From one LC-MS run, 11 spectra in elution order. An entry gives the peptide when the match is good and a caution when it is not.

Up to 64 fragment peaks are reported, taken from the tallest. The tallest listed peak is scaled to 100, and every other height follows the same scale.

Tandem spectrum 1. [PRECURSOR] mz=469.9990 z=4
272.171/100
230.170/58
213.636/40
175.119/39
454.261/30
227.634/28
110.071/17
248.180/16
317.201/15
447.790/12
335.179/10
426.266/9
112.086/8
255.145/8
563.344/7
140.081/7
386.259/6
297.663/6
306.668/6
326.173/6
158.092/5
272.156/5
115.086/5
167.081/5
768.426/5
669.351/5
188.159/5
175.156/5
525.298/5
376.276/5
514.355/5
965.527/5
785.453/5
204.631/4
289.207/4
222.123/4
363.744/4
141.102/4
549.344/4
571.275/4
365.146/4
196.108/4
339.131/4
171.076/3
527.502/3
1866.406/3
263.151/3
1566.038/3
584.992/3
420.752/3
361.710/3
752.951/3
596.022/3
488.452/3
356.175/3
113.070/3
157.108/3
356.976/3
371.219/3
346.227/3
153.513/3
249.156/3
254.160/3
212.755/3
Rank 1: unidentified

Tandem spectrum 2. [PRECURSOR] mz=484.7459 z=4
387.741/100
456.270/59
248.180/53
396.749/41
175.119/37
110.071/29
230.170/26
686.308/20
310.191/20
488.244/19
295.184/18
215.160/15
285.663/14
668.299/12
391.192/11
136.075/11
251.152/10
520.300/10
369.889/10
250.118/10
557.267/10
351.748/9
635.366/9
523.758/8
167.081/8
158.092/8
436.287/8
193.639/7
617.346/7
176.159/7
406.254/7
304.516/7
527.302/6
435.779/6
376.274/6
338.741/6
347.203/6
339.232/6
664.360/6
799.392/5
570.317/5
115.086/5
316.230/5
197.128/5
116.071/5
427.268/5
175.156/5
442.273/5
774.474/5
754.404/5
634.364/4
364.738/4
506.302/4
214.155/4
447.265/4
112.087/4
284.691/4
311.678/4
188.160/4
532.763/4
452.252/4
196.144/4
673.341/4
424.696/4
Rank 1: unassigned

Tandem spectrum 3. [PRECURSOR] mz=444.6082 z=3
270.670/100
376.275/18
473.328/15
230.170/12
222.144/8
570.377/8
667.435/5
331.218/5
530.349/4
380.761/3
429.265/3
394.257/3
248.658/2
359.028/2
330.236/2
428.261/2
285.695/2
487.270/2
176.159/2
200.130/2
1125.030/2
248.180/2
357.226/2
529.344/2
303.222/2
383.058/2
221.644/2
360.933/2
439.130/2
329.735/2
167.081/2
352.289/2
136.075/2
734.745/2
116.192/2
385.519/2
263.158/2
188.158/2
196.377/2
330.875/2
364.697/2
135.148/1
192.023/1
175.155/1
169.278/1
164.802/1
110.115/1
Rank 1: unidentified

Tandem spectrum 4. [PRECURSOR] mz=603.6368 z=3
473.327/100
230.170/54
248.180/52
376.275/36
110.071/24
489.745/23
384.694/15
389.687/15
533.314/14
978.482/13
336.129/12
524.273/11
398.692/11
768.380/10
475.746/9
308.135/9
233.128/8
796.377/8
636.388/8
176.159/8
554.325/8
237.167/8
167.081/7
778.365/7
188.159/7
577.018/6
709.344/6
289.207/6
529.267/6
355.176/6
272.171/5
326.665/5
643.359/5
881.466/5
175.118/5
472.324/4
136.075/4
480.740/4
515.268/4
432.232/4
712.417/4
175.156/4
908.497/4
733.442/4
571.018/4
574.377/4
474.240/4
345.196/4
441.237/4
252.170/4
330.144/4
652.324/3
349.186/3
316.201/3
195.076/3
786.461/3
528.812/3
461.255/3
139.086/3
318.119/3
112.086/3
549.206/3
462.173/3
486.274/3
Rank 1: unidentified

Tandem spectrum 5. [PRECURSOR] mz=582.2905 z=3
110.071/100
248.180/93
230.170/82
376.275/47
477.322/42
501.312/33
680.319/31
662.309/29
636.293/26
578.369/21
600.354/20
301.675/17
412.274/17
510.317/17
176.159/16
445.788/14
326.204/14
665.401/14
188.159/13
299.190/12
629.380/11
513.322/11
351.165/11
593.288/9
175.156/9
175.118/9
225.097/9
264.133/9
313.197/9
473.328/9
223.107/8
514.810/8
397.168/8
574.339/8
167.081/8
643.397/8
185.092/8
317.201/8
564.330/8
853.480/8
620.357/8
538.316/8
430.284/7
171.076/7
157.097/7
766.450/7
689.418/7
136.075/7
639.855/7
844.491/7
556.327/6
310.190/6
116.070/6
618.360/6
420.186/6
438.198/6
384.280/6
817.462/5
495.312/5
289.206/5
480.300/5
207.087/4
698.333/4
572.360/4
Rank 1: no confident match

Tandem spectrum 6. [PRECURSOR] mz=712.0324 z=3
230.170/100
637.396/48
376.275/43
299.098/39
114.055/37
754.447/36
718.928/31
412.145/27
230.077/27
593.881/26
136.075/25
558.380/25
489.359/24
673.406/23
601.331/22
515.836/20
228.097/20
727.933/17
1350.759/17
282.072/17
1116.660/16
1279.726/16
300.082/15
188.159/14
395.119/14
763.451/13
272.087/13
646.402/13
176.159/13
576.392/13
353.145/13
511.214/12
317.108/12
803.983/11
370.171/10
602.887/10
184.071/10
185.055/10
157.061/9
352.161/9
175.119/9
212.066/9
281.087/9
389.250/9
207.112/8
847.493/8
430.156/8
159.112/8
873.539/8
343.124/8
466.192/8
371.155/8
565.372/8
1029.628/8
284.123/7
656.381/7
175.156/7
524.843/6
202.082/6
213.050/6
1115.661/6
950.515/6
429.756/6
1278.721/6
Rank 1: not identified

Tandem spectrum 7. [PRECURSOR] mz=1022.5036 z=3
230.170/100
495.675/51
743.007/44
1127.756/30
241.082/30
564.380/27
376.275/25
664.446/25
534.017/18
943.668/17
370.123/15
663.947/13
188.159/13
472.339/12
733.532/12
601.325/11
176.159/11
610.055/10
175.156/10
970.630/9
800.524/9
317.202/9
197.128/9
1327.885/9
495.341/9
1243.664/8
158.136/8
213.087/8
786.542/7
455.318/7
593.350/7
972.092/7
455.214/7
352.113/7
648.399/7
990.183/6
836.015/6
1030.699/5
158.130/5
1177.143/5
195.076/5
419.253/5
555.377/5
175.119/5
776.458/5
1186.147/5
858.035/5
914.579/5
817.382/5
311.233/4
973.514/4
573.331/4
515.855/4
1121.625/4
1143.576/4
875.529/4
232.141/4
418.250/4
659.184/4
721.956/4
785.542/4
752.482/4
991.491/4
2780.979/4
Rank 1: unassigned

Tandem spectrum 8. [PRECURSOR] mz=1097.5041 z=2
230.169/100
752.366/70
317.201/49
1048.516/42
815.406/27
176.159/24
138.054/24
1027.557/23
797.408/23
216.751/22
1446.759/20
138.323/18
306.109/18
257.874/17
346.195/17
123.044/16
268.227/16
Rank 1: (+229.16)-SVSENS(+79.97)LVAMDFSGQTGR, probability 30%; else (+229.16)-SVS(+79.97)ENSLVAMDFSGQTGR, probability 25%
Matched peaks under the best match: 230.169 = whole tag | 317.201 = b1 | 752.366 = y7 | 815.406 = b6-98 | 1027.557 = b8-98 | 1048.516 = precursor-98^2

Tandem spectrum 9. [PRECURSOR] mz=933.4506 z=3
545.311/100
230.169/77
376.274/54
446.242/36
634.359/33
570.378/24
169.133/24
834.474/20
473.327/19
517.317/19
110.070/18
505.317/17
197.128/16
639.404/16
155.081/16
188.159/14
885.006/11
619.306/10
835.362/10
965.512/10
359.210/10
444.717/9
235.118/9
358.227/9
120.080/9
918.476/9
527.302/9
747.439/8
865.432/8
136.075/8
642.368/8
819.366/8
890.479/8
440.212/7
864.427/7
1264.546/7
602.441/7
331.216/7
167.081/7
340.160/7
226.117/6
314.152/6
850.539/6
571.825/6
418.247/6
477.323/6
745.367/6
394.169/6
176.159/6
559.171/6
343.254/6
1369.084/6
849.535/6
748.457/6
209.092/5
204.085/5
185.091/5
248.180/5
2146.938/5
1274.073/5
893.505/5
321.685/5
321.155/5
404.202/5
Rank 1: not identified

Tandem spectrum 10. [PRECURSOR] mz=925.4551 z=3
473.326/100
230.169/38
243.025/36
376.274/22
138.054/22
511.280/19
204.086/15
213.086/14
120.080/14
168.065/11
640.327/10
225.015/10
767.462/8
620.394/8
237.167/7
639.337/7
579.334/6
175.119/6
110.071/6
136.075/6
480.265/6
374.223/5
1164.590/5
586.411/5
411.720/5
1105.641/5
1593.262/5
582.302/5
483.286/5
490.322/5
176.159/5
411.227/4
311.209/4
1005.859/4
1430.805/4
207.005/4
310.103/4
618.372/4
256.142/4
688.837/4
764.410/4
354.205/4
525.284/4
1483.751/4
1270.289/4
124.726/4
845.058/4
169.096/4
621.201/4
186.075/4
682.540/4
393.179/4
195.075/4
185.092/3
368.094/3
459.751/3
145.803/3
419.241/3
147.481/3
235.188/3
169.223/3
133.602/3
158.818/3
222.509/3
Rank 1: (+229.16)-GSHQIS(+79.97)LDNPDYQQDFFPK(+229.16), probability 85%
Matched peaks: 110.071 = imm. H | 120.080 = imm. F | 136.075 = imm. Y | 185.092 = int(PD-28) | 213.086 = int(PD) | 230.169 = whole tag | 237.167 = y2^2 | 256.142 = b3^2 | 374.223 = b2 | 376.274 = y1 | 411.227 = b6-98^2 | 473.326 = y2 | 483.286 = a3 | 511.280 = b3 | 525.284 = b8-98^2 | 582.302 = b9-98^2 | 620.394 = y3 | 639.337 = b4 | 767.462 = y4

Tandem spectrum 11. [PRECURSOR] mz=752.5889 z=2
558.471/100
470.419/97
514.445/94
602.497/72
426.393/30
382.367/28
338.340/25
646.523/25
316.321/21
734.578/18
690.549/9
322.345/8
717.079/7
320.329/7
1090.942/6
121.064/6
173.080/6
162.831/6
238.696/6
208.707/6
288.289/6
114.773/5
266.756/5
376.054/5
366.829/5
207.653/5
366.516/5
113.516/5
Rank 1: unknown

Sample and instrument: The sample originates from Homo sapiens. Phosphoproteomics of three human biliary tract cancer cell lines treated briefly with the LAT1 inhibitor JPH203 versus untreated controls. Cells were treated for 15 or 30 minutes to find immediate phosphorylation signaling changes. Conditions of this sample: material: biliary tract cancer cells; strain: KKU-100; time: 30 min; extract: Fe(III)-IMAC phosphopeptide enrichment. The proteins had been digested by trypsin. Which instrument? Q Exactive.